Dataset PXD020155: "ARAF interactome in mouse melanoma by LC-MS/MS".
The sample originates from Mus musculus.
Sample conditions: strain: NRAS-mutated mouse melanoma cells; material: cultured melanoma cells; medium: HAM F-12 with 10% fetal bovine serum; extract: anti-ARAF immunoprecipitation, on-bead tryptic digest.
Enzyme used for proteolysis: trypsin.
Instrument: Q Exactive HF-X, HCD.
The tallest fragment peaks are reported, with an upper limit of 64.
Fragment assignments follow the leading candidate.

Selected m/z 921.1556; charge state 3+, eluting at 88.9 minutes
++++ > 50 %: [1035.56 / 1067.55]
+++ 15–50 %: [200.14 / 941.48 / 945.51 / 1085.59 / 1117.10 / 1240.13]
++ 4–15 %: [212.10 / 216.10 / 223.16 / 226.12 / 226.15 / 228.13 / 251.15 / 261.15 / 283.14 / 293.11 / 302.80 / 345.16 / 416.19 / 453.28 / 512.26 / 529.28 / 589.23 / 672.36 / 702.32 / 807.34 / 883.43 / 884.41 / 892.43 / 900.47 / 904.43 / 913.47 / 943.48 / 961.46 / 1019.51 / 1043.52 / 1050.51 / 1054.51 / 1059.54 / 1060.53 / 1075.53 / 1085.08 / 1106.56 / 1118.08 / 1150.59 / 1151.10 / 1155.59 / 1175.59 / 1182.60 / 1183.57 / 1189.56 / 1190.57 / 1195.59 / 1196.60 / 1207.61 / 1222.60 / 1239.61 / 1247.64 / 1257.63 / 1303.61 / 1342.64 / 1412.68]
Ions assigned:
945.51 → y9+
1239.61 → y11+
1067.55 → y18++
1117.10 → y19++
1182.60 → y20++
529.28 → b5+
1059.54 → b18++
1075.53 → y10-NH3+
1222.60 → y11-NH3+
1035.56 → y18-CH4SO++
512.26 → b5-NH3+
345.16 → internal VNM
416.19 → internal AVNM
Peptide call: LAVNMVPFPRLHFFM[+15.9949]PGFAPLTSR - fairly high, 90%
Molecular formula: C131H197N33O29S2
Calculated monoisotopic mass: 2760.4396 Da
Matched intensity: 40%
Observed mass: 2760.445 Da